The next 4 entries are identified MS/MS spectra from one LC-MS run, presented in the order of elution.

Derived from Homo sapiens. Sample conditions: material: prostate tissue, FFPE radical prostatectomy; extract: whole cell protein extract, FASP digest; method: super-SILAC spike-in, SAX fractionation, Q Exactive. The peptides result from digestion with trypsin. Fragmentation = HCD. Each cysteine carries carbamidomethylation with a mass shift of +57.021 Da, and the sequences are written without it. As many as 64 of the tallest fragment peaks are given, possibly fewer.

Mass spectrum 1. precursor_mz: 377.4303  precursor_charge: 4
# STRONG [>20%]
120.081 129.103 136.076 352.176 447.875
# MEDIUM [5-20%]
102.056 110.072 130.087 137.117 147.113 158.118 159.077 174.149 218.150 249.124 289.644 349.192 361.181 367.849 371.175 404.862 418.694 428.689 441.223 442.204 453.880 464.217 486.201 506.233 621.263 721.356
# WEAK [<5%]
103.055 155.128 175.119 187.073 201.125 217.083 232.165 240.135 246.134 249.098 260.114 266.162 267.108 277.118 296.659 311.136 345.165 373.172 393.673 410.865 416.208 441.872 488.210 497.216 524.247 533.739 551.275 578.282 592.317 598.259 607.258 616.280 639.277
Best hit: FEEHKN[Deamidated]EKDMAK [very high, 99%]
Explained peaks:
102.06  E immonium
110.07  H immonium
120.08  F immonium
129.10  y1-H2O
130.09  y1-NH3
147.11  y1
201.13  y2-NH3
218.15  y2
249.10  int(EH-H2O)
249.12  a2
266.16  int(HK)
267.11  int(EH)
277.12  b2
296.66  y5(2+)
349.19  y3
352.18  y6-H2O(2+)
361.18  y6(2+)
367.85  y9(3+)
373.17  p-NH3(4+)
393.67  b6(2+)
410.87  y10(3+)
418.69  y7(2+)
453.88  y11(3+)
464.22  y4
524.25  int(EEHK)
551.28  y9(2+)
592.32  y5
721.36  y6

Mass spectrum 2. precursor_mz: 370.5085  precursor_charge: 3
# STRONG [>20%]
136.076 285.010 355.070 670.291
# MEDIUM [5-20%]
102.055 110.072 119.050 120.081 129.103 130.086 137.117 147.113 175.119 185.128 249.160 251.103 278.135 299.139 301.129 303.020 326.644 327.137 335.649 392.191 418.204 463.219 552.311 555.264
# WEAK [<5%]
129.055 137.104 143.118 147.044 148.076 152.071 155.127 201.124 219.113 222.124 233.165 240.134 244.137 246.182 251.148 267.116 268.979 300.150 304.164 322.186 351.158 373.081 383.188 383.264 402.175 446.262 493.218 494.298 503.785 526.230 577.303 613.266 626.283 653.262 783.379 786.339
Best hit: YYIN[Deamidated]HNER [high, 90%]
Explained peaks:
102.06  E immonium
110.07  H immonium
136.08  Y immonium
175.12  y1
278.14  y4(2+)
299.14  a2
304.16  y2
326.64  y5-H2O(2+)
327.14  b2
335.65  y5(2+)
383.19  y6-H2O(2+)
392.19  y6(2+)
418.20  y3
555.26  y4
653.26  y5-NH3
670.29  y5
783.38  y6

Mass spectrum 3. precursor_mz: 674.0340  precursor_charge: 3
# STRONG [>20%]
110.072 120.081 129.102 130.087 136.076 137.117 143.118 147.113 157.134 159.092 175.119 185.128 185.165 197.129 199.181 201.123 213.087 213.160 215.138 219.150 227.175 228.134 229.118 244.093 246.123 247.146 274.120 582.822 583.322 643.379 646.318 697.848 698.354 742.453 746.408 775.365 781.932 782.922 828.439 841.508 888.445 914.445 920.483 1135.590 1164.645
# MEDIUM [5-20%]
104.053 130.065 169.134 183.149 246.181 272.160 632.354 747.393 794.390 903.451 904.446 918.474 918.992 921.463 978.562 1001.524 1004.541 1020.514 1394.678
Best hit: IASWADLVN[Deamidated]AHVVPGSGVVK [very high, 99%]
Explained peaks:
110.07  H immonium
129.10  y1-H2O
130.09  y1-NH3
147.11  y1
157.13  a2
159.09  W immonium
185.13  b2
246.18  y2
272.16  b3
582.82  y12(2+)
583.32  y12(2+) 13C
632.35  y13(2+)
643.38  y7
742.45  y8
746.41  y15(2+)
781.93  y16(2+)
841.51  y9
918.47  y18(2+)
978.56  y10
1164.65  y12

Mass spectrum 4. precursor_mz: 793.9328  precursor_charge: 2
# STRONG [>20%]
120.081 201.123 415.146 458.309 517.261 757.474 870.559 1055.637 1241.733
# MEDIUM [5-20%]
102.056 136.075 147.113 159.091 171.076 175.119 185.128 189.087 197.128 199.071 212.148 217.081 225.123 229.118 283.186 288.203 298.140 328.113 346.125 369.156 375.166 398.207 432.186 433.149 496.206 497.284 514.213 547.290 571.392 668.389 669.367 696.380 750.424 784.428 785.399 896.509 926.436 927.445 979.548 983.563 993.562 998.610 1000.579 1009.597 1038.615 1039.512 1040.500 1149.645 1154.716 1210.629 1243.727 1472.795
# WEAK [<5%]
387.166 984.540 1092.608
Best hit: N[Deamidated]TESVGQLWLGLLR [very high, 99%]
Explained peaks:
102.06  E immonium
159.09  W immonium
175.12  y1
189.09  a2
199.07  b2-H2O
217.08  b2
288.20  y2
328.11  b3-H2O
346.13  b3
415.15  b4-H2O
458.31  y4
514.21  b5-H2O
571.39  y5
757.47  y6
870.56  y7
998.61  y8
1038.62  y9-NH3
1055.64  y9
1154.72  y10
1241.73  y11